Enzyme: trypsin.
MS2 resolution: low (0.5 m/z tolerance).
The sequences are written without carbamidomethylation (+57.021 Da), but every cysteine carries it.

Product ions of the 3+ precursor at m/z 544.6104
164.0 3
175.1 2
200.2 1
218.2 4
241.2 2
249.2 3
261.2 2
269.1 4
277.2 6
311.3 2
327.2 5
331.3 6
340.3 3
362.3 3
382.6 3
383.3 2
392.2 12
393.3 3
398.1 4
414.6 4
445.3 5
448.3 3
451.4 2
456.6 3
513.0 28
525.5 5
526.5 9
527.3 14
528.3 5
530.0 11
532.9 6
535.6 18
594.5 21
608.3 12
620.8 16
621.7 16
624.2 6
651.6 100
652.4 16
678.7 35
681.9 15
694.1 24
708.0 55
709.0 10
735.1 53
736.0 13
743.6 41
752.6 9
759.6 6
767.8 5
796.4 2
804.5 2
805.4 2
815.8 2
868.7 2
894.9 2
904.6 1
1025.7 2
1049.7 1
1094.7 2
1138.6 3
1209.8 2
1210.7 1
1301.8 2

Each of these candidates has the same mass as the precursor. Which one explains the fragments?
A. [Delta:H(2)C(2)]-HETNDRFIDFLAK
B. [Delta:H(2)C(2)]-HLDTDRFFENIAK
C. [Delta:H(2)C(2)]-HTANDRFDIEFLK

B, which is [Delta:H(2)C(2)]-HLDTDRFFENIAK.

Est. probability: 0.85
Ions assigned: 164.0 is b1, 218.2 is y2, 249.2 is a2, 277.2 is b2, 331.3 is y3, 382.6 is b6++, 392.2 is b3, 393.3 is b3 13C, 445.3 is y4, 456.6 is b7++, 513.0 is y8++, 530.0 is b8++, 594.5 is b9++, 608.3 is b5, 620.8 is y10++, 651.6 is b10++, 678.7 is y11++, 708.0 is b11++, 735.1 is y12++, 743.6 is b12++